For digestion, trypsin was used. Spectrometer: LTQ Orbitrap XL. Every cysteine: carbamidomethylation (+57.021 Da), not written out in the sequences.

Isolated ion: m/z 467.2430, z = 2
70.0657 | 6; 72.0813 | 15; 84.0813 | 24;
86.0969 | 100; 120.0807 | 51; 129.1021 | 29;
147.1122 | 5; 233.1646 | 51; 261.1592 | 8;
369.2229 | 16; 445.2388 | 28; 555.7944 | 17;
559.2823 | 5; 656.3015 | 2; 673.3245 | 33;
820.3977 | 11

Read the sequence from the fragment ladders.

Precursor at m/z 467.2430 and 2+, hence neutral mass 932.471 Da.

y series (read from the C-terminus; start 19.018, water plus a proton):
y1 147.1122: +128.0944 = K
y? 445.2388: +298.1266 = residues not identified by this step
y? 559.2823: +114.0435 = N
y? 673.3245: +114.0422 = N
y? 820.3977: +147.0732 = F
Subtract the last y ion from the whole peptide (MH+): 113.08 = L/I

These singly charged ions give only part of the sequence: LFNN[298.1266]K. Any L could be I.

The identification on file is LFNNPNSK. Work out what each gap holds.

- PNS: calculated 298.128, observed 298.1266
Calculated mass 932.472 Da; observed 932.471 Da.

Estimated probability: 99%
Marked peaks: {"70.0657": "immonium P", "84.0813": "immonium K-17", "86.0969": "immonium L/I", "120.0807": "immonium F", "129.1021": "y1-18", "147.1122": "y1", "233.1646": "a2", "261.1592": "b2", "445.2388": "y4", "559.2823": "y5", "656.3015": "y6-17", "673.3245": "y6", "820.3977": "y7"}